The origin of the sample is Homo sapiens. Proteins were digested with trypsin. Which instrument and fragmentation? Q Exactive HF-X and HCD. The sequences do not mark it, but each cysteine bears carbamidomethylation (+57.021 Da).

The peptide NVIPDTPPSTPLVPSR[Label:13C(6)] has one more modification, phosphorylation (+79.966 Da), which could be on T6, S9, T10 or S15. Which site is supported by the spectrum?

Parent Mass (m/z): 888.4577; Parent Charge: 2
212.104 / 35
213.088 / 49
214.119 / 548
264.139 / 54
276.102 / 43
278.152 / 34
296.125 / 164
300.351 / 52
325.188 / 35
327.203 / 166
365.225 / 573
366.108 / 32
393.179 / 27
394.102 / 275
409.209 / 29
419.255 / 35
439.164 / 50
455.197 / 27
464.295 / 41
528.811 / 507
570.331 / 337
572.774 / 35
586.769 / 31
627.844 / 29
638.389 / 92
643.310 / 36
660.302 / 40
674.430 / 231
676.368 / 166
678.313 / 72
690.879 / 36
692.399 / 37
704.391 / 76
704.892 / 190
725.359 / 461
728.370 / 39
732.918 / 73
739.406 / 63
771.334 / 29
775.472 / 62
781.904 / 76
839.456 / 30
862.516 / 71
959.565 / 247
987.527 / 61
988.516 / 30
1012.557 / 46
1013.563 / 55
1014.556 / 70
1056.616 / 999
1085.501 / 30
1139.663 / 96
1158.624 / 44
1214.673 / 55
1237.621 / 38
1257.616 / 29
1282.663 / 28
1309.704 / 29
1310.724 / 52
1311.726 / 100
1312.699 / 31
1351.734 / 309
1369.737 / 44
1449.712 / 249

The signal assigned to y10++ at 528.811, y9 at 959.565 and y10 at 1056.616 is compatible with T6 and not with S9. Checked against y10++ at 528.811, y9 at 959.565 and y10 at 1056.616: T6 fits, no fit for T10. The evidence from y3 at 365.225, y10++ at 528.811 and y10 at 1056.616 fits T6 and not S15. It is on T6, making the peptide NVIPDT[Phospho]PPSTPLVPSR[Label:13C(6)].

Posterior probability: 99%
Fragment annotation: y3 (365.225), y4 (464.295), y6 (674.430), y7 (775.472), y8 (862.516), y9 (959.565), y10 (1056.616), y10++ (528.811), y11 (1237.621), y13 (1449.712), y13++ (725.359), y14++ (781.904), b2 (214.119), b3 (327.203), y11-H3PO4 (1139.663), y11-H3PO4++ (570.331), y12-H3PO4++ (627.844), y13-H3PO4 (1351.734), y13-H3PO4++ (676.368), y14-H3PO4++ (732.918), internal-PD (213.088), internal-PDT[Phospho] (394.102)